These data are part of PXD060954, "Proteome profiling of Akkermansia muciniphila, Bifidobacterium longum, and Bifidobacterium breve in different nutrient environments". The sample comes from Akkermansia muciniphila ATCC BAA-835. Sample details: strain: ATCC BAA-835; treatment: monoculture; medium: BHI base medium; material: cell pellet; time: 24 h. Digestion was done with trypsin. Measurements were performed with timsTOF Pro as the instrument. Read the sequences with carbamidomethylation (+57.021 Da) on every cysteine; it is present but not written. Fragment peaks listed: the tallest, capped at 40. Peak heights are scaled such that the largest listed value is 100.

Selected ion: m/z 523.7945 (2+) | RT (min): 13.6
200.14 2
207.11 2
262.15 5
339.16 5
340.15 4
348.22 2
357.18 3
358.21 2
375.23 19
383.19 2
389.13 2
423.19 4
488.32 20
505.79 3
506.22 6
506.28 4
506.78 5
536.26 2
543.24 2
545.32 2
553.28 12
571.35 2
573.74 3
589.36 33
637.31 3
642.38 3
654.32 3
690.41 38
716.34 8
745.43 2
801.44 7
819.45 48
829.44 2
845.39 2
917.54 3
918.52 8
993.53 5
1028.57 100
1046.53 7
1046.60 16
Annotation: 819.45 y7, 690.41 y6, 589.36 y5, 488.32 y4, 375.23 y3, 918.52 y8, 801.44 y7-18, 262.15 y2, 339.16 b3-18, 340.15 b3-17, 357.18 b3, 571.35 y5-18, 200.14 a2, 358.21 y3-17
Matches: {"QVETTLLSR": "secure"}
Calculated monoisotopic mass: 1045.5768 Da
Precursor mass error: -2.2 ppm
Species: Akkermansia muciniphila
Observed mass: 1045.574 Da